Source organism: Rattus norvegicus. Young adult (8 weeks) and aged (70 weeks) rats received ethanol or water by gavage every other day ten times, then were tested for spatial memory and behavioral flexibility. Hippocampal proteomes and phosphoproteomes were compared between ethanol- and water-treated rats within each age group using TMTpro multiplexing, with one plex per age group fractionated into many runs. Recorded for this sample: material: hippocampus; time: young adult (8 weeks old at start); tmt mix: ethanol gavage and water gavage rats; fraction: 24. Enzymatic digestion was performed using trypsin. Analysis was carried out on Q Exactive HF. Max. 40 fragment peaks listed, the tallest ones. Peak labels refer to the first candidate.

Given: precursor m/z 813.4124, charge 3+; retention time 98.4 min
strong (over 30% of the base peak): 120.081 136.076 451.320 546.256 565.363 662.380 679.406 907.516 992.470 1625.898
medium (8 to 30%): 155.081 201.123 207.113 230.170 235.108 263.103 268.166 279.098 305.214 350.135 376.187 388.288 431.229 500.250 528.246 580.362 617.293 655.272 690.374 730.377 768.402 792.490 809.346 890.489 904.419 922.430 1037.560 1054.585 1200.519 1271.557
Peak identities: 451.320 [y1]; 565.363 [y2]; 679.406 [y3]; 792.490 [y4]; 907.516 [y5]; 1054.585 [y6]; 235.108 [b2]; 655.272 [b6]; 809.346 [b8]; 922.430 [b9]; 1200.519 [b11]; 1271.557 [b12]; 662.380 [y3-NH3]; 890.489 [y5-NH3]; 1037.560 [y6-NH3]; 904.419 [b9-H2O]; 207.113 [a2]; 155.081 [internal-PG]; 263.103 [internal-FD]; 268.166 [internal-PGI]; 279.098 [internal-YD]; 350.135 [internal-YDA]; 376.187 [internal-LFD]; 431.229 [internal-PGIY]; 546.256 [internal-PGIYD]; 617.293 [internal-PGIYDA]; 120.081 [Imm-F]; 136.076 [Imm-Y]; 305.214 [cleaved tag]
Possible sequences:
1. YAGESFPGIYDALFDINNK[TMTpro] (0.99)
Mods: a TMTpro tag on K19
Chemical formula: C107[13C]7H165N23[15N]2O34
Intensity explained: 76%
Backbone bonds with an ion: 12 of 18
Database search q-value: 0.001
Protein match: Glutamate carboxypeptidase 2 (Folh1, P70627)
Location: 702-720
Measured neutral mass: 2437.215 Da
Order not fixed by the main ion series: Y1-A2, G3-F6, P7-G8, Y10-D11